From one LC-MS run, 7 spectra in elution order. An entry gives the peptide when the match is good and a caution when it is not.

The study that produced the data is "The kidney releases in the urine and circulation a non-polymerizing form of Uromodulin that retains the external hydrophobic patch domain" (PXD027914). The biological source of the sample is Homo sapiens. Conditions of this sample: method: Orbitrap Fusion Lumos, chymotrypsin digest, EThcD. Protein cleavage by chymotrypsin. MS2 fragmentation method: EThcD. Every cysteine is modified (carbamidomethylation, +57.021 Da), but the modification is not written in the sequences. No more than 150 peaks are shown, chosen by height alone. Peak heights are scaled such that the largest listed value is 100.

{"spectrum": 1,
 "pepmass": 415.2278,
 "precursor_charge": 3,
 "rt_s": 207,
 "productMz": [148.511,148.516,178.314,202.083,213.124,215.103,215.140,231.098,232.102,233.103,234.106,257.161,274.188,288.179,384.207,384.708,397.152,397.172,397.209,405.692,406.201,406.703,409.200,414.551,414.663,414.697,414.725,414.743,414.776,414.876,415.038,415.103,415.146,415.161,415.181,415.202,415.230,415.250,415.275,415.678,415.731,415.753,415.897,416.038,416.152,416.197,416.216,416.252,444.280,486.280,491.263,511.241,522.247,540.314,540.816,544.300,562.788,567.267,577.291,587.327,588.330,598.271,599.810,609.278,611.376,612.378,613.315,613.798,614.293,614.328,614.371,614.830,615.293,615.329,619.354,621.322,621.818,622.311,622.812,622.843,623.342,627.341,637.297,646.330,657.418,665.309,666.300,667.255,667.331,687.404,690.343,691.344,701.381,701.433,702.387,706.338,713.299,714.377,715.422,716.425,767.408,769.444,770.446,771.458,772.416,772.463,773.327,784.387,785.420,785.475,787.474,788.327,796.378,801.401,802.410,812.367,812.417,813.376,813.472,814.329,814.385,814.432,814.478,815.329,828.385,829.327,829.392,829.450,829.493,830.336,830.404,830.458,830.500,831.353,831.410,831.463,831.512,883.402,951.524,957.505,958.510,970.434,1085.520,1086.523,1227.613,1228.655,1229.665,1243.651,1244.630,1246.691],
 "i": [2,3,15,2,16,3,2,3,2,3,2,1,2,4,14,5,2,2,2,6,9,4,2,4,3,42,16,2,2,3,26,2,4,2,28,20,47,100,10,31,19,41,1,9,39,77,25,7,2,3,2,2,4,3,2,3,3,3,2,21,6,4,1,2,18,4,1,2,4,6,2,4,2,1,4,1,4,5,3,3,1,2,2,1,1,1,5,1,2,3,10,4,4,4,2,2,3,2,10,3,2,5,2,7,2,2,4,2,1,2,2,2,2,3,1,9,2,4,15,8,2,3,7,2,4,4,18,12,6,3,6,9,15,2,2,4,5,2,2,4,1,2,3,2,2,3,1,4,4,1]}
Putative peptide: RNRQEHLKY
Confidence: 0.90
Other candidates: none found
PTMs: none
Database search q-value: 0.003
Measured neutral mass: 1242.662 Da
Order taken from the database: R1-N2, Q4-E5, H6-L7
Peaks accounted for:
| m/z | ion |
|---|---|
| 415.23 | precursor+++ |
| 701.38 | c5 |
| 288.18 | c2 |
| 957.51 | z7 |
| 801.40 | z6 |
| 544.30 | z4 |
| 540.31 | c8++ |
| 540.82 | c8++ iso1 |
| 951.52 | c7 |
| 444.28 | c3 |
| 667.33 | b5-NH3 |
| 702.39 | c5 iso1 |
| 958.51 | z7+H |
| 802.41 | z6+H |

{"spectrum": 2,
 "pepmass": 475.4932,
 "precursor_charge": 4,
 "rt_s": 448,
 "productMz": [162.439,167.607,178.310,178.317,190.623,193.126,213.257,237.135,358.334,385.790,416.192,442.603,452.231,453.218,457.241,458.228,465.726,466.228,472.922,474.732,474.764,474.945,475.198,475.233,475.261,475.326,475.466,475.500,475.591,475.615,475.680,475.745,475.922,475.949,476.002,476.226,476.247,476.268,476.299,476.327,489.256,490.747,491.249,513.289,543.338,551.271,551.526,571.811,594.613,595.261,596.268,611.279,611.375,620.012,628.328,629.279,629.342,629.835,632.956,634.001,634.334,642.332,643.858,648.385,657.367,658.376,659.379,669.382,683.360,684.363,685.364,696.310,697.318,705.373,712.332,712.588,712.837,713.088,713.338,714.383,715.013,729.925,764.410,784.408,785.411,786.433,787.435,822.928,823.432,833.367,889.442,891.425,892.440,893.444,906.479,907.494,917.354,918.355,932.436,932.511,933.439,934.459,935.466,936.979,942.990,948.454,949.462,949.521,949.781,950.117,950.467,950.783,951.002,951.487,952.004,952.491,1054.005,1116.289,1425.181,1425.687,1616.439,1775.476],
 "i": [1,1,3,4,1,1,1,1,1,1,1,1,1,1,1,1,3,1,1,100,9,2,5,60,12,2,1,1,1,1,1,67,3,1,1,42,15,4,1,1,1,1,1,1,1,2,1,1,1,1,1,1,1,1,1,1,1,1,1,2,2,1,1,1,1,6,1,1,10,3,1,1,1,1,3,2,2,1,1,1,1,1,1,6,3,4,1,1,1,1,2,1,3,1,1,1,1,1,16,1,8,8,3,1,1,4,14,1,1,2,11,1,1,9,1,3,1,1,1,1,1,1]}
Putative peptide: unidentified
Measured neutral mass: 1897.944 Da

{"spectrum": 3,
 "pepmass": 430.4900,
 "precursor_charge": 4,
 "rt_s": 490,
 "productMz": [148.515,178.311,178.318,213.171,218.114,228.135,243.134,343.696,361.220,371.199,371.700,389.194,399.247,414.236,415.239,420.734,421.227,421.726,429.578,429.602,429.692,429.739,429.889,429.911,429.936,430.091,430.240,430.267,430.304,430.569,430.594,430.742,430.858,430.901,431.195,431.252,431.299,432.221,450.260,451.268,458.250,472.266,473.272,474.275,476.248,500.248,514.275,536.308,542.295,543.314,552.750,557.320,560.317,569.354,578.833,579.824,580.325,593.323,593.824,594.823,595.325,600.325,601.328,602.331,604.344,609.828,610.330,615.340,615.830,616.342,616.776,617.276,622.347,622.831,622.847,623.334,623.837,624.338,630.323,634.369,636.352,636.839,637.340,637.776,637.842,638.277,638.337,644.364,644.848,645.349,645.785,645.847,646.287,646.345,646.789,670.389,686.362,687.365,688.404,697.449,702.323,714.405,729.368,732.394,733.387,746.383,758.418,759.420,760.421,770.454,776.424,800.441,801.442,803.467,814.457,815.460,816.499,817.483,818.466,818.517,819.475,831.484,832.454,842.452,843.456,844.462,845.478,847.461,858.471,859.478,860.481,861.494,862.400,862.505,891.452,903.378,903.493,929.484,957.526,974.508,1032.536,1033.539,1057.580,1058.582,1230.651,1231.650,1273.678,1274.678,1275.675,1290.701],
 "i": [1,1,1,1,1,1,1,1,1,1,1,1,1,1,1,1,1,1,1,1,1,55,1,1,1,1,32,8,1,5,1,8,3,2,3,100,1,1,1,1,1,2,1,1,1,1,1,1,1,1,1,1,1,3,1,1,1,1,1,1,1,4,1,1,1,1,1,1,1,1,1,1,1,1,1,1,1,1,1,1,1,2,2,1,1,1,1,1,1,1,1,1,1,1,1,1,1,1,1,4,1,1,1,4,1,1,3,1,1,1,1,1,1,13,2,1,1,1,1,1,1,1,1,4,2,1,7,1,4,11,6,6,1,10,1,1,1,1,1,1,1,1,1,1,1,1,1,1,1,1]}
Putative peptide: unidentified
Measured neutral mass: 1717.931 Da

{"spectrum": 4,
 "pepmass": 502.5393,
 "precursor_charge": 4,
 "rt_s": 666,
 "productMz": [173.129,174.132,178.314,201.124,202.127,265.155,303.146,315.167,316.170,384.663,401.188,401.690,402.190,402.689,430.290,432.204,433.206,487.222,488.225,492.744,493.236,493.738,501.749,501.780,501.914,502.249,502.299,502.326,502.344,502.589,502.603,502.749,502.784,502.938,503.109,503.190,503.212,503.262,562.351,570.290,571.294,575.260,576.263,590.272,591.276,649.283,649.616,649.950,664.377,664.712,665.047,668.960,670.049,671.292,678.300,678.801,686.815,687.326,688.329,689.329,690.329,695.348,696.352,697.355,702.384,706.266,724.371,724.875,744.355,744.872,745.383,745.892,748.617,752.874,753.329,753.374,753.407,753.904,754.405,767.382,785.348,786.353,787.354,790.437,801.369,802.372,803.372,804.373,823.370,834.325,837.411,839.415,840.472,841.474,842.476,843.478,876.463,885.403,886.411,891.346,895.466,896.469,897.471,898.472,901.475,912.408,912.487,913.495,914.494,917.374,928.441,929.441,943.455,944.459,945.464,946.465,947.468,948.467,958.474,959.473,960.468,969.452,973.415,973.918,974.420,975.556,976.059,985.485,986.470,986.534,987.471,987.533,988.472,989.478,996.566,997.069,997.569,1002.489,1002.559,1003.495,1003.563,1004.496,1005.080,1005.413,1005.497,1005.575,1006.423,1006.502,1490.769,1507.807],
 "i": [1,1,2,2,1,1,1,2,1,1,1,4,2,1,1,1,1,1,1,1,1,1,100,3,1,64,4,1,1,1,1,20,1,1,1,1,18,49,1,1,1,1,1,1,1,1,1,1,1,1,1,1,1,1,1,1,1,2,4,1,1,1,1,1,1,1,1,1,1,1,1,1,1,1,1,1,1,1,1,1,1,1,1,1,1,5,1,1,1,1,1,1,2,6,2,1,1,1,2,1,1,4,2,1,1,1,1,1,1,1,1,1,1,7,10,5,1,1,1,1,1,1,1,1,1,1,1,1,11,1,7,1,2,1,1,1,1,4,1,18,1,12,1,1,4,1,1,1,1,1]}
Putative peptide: unidentified
Measured neutral mass: 2006.128 Da

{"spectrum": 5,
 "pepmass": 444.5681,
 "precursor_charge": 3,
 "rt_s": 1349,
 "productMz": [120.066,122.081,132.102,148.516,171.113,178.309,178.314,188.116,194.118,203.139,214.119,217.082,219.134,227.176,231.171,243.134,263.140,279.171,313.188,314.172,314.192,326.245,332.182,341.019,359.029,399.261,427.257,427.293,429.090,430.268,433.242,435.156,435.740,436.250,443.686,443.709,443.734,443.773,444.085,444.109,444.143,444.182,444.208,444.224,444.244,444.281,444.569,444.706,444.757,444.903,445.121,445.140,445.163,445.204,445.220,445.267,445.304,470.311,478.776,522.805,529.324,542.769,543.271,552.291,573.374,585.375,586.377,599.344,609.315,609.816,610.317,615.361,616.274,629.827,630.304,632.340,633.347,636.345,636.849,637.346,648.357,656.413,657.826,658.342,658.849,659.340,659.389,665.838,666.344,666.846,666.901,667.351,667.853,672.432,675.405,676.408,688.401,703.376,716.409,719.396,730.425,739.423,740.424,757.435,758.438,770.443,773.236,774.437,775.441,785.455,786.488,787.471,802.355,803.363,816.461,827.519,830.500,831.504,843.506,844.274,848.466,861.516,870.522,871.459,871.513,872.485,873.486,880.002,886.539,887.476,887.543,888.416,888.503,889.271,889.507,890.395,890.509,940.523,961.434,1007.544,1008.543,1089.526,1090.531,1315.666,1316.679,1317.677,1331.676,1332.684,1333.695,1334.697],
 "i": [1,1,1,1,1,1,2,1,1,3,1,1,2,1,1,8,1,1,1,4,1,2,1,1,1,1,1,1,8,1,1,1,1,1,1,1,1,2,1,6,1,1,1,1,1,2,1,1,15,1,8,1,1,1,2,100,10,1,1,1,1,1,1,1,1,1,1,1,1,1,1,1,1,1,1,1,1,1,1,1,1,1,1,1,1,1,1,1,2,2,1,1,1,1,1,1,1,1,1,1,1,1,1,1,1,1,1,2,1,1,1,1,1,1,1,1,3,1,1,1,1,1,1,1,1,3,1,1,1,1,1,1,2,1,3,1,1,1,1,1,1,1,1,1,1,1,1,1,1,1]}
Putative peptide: DLM(ox)SPPESAKKL
Confidence: 0.60
Other candidates: none found
Measured neutral mass: 1330.682 Da
Peaks accounted for:
| m/z | ion |
|---|---|
| 675.41 | y6 |
| 444.57 | precursor+++ |
| 444.90 | precursor+++ iso1 |
| 803.36 | c7 |
| 609.32 | c11++ |
| 609.82 | c11++ iso1 |
| 961.43 | c9 |
| 1089.53 | c10 |
| 676.41 | y6 iso1 |
| 1090.53 | c10 iso1 |
| 610.32 | c11++ iso2 |
| 890.40 | c8 |
| 802.36 | c7-H |
| 478.78 | y9++ |
| 552.29 | y10++ |
| 940.52 | z9 |
| 132.10 | y1 |

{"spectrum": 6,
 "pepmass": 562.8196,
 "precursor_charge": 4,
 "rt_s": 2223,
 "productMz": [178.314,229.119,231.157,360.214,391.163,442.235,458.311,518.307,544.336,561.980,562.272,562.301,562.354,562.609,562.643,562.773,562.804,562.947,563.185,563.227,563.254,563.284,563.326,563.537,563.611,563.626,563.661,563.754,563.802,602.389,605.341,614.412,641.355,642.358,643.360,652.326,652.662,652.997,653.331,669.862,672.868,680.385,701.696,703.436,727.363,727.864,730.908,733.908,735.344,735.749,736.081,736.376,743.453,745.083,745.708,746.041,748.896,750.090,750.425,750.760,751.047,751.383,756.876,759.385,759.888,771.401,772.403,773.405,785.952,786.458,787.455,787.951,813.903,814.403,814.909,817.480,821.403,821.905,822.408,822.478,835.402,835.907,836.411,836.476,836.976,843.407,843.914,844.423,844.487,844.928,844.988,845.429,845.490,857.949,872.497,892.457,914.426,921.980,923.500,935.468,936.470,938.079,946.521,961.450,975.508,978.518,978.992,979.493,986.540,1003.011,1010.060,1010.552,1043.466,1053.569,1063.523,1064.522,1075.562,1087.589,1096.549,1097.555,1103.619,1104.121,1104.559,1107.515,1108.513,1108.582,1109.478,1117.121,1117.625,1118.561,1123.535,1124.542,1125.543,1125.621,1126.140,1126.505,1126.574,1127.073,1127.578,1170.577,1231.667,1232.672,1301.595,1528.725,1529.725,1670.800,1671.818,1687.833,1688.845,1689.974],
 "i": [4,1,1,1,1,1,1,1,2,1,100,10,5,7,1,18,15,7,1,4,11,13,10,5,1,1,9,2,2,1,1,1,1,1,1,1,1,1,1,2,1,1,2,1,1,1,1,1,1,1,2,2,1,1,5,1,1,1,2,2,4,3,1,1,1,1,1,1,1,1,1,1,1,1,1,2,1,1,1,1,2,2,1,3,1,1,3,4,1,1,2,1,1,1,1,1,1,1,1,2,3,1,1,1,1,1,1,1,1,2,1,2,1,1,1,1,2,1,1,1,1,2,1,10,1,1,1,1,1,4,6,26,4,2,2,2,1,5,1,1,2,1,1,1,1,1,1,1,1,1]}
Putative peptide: unknown
Measured neutral mass: 2247.249 Da

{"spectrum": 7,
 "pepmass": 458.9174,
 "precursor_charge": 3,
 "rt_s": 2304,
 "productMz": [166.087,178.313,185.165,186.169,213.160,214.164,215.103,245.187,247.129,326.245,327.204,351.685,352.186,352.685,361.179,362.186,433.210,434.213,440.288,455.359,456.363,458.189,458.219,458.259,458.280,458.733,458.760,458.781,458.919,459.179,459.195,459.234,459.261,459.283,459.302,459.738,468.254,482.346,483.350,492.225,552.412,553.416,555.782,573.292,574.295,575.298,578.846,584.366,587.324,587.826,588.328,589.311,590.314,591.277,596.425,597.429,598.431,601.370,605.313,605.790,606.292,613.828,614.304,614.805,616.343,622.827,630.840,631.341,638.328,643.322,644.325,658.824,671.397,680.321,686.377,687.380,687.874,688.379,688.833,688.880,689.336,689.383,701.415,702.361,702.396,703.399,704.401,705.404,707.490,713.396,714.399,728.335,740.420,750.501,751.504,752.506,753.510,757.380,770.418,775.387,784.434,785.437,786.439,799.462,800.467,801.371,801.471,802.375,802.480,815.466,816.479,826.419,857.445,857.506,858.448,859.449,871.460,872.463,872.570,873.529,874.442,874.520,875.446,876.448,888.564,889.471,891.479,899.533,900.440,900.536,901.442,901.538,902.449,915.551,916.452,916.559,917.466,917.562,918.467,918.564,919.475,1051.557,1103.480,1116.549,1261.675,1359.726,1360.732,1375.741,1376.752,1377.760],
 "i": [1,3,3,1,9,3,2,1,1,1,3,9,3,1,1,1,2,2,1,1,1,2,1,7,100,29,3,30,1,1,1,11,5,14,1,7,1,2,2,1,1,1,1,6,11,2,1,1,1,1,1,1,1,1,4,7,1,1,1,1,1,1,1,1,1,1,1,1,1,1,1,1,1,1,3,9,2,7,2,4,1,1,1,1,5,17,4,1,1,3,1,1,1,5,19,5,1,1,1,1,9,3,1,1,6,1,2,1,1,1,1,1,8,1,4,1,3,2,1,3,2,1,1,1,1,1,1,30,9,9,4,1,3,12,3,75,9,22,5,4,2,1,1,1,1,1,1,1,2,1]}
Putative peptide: no reliable match
Measured neutral mass: 1373.730 Da
Several fragments fit a peptide of similar m/z: VILRPGPY (2+, m/z 457.78): b2 213.16, b3 326.25, y4 433.21, b4 482.35, y5 589.31, y6 702.40